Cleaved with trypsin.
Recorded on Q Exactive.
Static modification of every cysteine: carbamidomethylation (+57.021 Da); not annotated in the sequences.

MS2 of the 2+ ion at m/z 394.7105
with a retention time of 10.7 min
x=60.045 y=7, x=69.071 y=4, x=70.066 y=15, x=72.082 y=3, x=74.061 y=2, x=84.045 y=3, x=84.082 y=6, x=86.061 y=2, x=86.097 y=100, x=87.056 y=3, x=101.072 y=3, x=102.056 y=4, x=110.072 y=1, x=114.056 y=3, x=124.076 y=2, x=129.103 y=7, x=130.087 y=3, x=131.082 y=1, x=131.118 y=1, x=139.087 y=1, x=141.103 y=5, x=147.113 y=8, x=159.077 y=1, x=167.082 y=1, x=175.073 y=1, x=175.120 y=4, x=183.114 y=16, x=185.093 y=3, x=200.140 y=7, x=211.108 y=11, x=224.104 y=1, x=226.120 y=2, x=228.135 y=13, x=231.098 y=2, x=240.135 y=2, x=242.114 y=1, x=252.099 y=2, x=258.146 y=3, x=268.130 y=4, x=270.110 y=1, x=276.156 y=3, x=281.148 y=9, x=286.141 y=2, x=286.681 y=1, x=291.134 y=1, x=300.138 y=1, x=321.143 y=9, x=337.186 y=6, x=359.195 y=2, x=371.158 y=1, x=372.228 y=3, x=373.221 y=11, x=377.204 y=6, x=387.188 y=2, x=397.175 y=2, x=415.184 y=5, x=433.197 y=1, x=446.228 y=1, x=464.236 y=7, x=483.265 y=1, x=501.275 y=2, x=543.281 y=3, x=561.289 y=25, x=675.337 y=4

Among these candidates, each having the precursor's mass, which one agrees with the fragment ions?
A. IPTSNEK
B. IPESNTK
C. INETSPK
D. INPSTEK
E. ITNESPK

Chosen: D (INPSTEK). Totals of matched b and y ions: 3 for A, 2 for B, 5 for C, 8 for D and 2 for E.

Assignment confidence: 0.99
Peak annotations: [(60.045, "immonium S"), (70.066, "immonium P"), (74.061, "immonium T"), (84.045, "immonium E-H2O"), (84.082, "immonium K-NH3"), (86.097, "immonium L/I"), (87.056, "immonium N"), (102.056, "immonium E"), (129.103, "y1-H2O"), (130.087, "y1-NH3"), (147.113, "y1"), (167.082, "int PS-H2O"), (185.093, "int PS"), (200.140, "a2"), (211.108, "b2-NH3"), (228.135, "b2"), (231.098, "int TE"), (258.146, "y2-H2O"), (268.130, "int PST-H2O"), (276.156, "y2"), (281.148, "y5(2+)"), (286.141, "int PST"), (359.195, "y3-H2O"), (377.204, "y3"), (415.184, "int PSTE"), (446.228, "y4-H2O"), (464.236, "y4"), (543.281, "y5-H2O"), (561.289, "y5"), (675.337, "y6")]